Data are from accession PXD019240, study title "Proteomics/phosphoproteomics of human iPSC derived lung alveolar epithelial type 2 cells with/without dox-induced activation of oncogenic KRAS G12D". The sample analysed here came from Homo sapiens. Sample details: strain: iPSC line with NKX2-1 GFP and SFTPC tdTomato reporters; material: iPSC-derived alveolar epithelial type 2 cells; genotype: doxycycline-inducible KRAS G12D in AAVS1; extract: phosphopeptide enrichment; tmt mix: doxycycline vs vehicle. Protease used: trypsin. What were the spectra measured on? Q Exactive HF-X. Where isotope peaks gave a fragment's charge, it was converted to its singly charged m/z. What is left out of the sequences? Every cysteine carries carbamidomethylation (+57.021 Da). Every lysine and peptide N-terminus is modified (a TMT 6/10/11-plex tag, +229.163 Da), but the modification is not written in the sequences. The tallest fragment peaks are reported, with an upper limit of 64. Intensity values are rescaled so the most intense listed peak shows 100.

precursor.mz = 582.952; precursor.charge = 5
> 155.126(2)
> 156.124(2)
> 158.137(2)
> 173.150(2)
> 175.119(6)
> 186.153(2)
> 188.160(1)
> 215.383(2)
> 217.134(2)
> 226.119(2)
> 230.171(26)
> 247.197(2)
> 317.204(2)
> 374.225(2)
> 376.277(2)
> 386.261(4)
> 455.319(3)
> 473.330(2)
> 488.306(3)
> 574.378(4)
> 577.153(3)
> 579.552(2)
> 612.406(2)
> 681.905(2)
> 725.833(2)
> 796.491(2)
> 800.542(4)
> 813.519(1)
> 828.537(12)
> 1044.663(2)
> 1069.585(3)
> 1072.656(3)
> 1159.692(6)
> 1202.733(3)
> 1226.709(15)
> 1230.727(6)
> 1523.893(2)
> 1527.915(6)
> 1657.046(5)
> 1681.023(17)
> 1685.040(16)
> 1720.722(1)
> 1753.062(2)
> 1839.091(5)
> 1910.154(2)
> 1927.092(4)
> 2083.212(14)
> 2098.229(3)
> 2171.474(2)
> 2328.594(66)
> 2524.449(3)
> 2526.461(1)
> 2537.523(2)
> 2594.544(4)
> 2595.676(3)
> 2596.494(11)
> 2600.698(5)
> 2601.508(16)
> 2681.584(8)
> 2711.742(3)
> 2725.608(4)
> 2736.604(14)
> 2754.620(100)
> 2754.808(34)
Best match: SGPKPFSAPKPQTSPSPKR (0.99)
Modifications: only the fixed ones
Molecular formula: C121[13C]16H224N30[15N]4O34
Backbone bonds with an ion: 10 of 18
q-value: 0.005
Protein match: Adenylyl cyclase-associated protein 1 (CAP1, Q01518)
Annotated peaks: y1+ = 175.119; whole tag = 230.171; b1+ = 317.204; b2+ = 374.225; p-NH3^5 = 579.552; y3-NH3+ = 612.406; y5-NH3+ = 796.491; a4+ = 800.542; y5+ = 813.519; b4+ = 828.537; a6+ = 1044.663; b6+ = 1072.656; b7+ = 1159.692; a8+ = 1202.733; y9+ = 1226.709; b8+ = 1230.727; a10+ = 1657.046; y11+ = 1681.023; b10+ = 1685.040; y13+ = 1839.091; b12+ = 1910.154; y15+ = 2083.212; b14+ = 2098.229; y17+ = 2537.523; y18+ = 2594.544